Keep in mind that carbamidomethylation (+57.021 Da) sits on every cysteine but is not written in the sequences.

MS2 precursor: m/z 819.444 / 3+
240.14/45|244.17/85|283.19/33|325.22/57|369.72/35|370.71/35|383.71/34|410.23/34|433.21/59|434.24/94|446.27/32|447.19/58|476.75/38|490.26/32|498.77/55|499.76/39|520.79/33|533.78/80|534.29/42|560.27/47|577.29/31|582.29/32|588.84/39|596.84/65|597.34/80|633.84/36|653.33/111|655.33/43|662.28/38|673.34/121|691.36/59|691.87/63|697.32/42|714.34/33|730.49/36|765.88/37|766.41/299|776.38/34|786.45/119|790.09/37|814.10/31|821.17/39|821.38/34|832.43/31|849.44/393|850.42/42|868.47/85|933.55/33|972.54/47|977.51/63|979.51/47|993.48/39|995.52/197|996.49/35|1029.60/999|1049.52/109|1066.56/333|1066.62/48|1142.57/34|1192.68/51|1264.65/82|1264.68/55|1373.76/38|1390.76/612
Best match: APLAGENITQAPTYPSDFILIPK [0.90]
Chemical formula: C114H178N26O34
Calculated monoisotopic mass: 2455.2999 Da
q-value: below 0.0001
Protein's organism: Flavobacterium johnsoniae
Measured neutral mass: 2455.310 Da
Fragment ions:
1029.60  y9
1390.76  y12
849.44  b9-H2O
1066.56  b11
766.41  b8
995.52  b10
653.33  b7
1049.52  b11-NH3
244.17  y2
1264.65  b13
597.34  y10²⁺ M+1
596.84  y10²⁺
977.51  b10-H2O
433.21  int(APTY)
447.19  int(PSDF)
1192.68  y10
560.27  int(PSDFI)
850.42  b9-NH3
1373.76  y12-NH3
730.49  y6
410.23  b5

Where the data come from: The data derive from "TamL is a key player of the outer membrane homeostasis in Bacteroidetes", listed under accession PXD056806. The origin of the sample is Flavobacterium johnsoniae. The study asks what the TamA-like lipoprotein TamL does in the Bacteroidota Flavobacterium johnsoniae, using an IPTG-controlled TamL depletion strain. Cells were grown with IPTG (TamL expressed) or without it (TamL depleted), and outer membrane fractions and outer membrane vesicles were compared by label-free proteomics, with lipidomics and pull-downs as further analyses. Recorded for this sample: medium: CYE medium. Protein cleavage by trypsin. Instrument | timsTOF Pro.